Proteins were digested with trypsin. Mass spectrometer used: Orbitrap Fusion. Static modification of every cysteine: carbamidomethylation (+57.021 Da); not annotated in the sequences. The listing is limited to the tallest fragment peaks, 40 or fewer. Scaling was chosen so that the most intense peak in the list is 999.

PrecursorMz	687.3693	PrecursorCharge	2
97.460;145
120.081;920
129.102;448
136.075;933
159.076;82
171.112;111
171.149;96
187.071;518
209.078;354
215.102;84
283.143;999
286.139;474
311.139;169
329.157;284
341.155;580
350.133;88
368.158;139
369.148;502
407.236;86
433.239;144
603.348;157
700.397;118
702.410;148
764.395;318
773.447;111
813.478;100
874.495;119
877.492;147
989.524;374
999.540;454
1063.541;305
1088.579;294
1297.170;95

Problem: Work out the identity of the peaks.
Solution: 129.102 y1-H2O | 159.076 a2 | 187.071 b2 | 286.139 b3 | 433.239 y5 | 603.348 y7 | 702.410 y8 | 773.447 y9 | 874.495 y10 | 989.524 y11 | 1088.579 y12

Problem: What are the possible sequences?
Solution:
- DAVVDTAVAVGTGAK	99%